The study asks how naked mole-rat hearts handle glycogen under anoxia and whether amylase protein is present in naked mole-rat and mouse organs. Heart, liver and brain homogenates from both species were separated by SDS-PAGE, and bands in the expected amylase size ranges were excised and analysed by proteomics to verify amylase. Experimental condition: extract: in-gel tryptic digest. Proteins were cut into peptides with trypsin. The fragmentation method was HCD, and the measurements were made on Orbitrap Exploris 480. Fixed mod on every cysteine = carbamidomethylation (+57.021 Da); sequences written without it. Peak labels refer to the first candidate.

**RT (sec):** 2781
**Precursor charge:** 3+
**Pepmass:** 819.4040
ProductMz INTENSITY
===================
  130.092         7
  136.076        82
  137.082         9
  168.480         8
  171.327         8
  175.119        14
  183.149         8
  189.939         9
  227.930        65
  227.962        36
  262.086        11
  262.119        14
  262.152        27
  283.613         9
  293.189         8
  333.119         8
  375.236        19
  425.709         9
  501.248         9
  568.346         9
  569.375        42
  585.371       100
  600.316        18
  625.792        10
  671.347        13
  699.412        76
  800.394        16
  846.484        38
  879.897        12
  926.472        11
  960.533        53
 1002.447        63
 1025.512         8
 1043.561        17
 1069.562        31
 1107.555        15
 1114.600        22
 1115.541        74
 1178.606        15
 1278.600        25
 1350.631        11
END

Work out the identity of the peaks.
136.076 → Imm-Y
175.119 → y1
262.086 → int M[+15.9949]N
262.119 → int NF
262.152 → y2
293.189 → y5(2+)
375.236 → y3
501.248 → b4
568.346 → y5-NH3
585.371 → y5
600.316 → b5
671.347 → b6
699.412 → y6
800.394 → b7
846.484 → y7
960.533 → y8
1002.447 → b9
1043.561 → y9-CH4SO
1107.555 → y9
1114.600 → y10-CH4SO
1115.541 → b10
1178.606 → y10
1278.600 → b11

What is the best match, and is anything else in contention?
KGWEVAESDLYAM[+15.9949]NFNPIISR [99%]

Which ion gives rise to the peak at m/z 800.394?
The m/z 800.394 peak is b7, meaning the first 7 residues (KGWEVAE), charge 1+.

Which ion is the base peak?
Ion y5 is the peak at m/z 585.371: the last 5 residues (PIISR), charge 1+.

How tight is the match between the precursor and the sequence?
The error is +2.4 ppm relative to the theoretical m/z of 819.4020.